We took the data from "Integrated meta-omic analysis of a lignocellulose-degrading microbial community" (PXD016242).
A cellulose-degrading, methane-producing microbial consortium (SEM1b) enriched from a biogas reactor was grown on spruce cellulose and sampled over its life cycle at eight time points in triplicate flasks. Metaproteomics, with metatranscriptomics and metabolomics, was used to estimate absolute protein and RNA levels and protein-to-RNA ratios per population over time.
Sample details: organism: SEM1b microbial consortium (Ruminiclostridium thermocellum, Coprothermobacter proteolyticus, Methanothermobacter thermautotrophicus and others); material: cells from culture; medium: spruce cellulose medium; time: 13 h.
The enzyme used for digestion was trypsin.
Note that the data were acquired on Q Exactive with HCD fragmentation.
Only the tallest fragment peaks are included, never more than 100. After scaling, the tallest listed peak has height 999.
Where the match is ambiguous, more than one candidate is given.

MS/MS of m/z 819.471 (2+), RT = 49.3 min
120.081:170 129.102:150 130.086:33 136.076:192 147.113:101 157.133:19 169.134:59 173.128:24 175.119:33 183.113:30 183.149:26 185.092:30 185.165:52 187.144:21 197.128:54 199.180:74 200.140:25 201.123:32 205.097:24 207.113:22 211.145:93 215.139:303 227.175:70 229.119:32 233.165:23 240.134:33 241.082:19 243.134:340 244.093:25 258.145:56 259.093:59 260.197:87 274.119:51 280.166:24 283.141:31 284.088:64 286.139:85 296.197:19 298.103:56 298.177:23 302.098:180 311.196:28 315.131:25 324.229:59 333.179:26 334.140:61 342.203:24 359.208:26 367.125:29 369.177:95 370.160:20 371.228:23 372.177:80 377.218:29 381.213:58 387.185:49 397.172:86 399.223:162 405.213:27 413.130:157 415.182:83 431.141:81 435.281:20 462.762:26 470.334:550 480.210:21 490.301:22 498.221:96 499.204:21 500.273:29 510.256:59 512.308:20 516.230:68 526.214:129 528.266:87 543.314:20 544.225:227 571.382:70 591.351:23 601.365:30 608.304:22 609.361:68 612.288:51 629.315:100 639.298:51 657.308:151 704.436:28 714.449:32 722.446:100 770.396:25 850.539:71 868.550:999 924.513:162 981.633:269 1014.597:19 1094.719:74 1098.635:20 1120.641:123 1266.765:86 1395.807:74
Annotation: 147.113 y1 +K, 260.197 y2 +I, 470.334 y4 +PL, 571.382 y5 +T, 868.550 y8 +PSL, 981.633 y9 +I, 1094.719 y10 +I, 1266.765 y12 +GD, 1395.807 y13 +E, 243.134 b2 +IE, 372.177 b3 +E, 544.225 b5 +GD, 657.308 b6 +I, 770.396 b7 +I, 129.102 y1-H2O, 130.086 y1-NH3, 850.539 y8-H2O, 526.214 b5-H2O, 639.298 b6-H2O, 215.139 a2, 516.230 a5, 629.315 a6, 173.128 internal-SL-CO, 183.113 internal-SL-H2O, 183.149 internal-IP-CO, 185.092 internal-PS, 199.180 internal-II-CO, 201.123 internal-SL, 211.145 internal-IP, 227.175 internal-II, 229.119 internal-DI, 241.082 internal-EE-H2O, 259.093 internal-EE, 280.166 internal-IPS-H2O, 284.088 internal-EGD-H2O, 286.139 internal-GDI, 298.177 internal-IPS, 302.098 internal-EGD, 324.229 internal-IIP, 342.203 internal-DII, 399.223 internal-GDII, 415.182 internal-EGDI, 431.141 internal-EEGD, 609.361 internal-PSLTPL
Best match: IEEGDIIPSLTPLIK
ID confidence: 99%
Modified residues: none | Molecular formula: C75H128N16O24 | Calculated monoisotopic mass: 1636.9287 Da | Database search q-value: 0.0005 | Protein: Helix-turn-helix domain-containing protein (HA285_04210, A0A7J4MVZ3) | Protein positions: 38-52 | Organism: Methanothermobacter thermautotrophicus | Residues whose order the peaks leave open: I1-E2, G4-D5, P8-L10, P12-L13